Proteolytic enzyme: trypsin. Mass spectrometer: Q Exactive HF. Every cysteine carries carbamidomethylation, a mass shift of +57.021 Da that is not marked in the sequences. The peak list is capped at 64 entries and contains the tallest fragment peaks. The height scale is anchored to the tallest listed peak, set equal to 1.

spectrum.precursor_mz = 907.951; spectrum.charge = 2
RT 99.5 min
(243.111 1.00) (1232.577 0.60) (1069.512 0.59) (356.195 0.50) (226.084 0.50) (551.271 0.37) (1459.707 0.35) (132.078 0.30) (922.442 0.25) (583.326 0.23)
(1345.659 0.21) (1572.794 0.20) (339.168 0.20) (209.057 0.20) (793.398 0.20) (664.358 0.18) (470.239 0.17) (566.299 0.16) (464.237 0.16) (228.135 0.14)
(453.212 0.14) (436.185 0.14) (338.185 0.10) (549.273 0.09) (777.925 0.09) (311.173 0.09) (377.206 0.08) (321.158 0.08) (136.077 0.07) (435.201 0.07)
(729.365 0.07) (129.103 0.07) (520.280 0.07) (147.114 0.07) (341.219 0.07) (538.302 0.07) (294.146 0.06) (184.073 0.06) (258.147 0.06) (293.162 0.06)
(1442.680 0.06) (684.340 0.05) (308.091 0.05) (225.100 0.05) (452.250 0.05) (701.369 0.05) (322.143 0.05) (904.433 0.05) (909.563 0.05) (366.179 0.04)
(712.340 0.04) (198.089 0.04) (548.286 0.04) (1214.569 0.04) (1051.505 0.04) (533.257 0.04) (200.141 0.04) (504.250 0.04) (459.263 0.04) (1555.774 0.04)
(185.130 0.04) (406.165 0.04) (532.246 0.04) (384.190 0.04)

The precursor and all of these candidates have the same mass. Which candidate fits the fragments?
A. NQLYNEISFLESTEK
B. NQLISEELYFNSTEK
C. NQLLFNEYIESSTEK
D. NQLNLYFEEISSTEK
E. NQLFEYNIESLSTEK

D, which is NQLNLYFEEISSTEK.

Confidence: 0.99
What each peak is: 243.111 (b2); 1232.577 (y10); 1069.512 (y9); 356.195 (b3); 226.084 (b2-17); 551.271 (y5); 1459.707 (y12); 922.442 (y8); 583.326 (b5); 1345.659 (y11); 1572.794 (y13); 339.168 (b3-17); 793.398 (y7); 664.358 (y6); 470.239 (b4); 566.299 (b5-17); 464.237 (y4); 228.135 (int LN); 453.212 (b4-17); 338.185 (b3-18); 377.206 (y3); 136.077 (immonium Y); 729.365 (b6-17); 129.103 (y1-18); 147.114 (y1); 341.219 (int LNL); 258.147 (y2-18); 1442.680 (y12-17); 225.100 (b2-18); 904.433 (y8-18); 1214.569 (y10-18); 1051.505 (y9-18); 533.257 (y5-18); 200.141 (int LN-28); 1555.774 (y13-17); 406.165 (int FEE)